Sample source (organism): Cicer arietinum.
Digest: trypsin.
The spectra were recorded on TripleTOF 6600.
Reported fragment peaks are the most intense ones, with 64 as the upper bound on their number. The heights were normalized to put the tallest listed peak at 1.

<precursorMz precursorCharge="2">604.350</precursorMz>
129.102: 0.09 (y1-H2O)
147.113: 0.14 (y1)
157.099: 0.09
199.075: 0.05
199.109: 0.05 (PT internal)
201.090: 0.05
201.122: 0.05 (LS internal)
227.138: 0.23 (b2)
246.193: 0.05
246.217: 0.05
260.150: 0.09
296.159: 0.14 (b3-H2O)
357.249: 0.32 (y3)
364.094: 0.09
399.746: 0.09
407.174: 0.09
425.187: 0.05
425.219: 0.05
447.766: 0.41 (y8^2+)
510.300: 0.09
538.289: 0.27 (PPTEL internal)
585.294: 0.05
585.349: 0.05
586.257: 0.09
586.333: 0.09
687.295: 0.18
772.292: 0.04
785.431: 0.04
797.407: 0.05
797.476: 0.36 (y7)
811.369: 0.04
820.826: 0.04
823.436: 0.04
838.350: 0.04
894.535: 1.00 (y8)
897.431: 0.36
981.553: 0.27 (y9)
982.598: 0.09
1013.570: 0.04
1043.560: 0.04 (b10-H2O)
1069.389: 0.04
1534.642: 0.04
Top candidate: (+42.01)-ALSPPTELPLK
Chance of being right: 0.99
Mods: acetylation on the N-terminus | Chemical formula: C56H94N12O17 | Theoretical neutral mass: 1206.6860 Da | Intensity explained: 61% | Backbone bonds with an ion: 5 of 10 | Protein: Probable mannitol dehydrogenase (LOC101504284, A0A1S2YFB7) | Residues the ladder does not order: A1-L2, P5-L8, P9-L10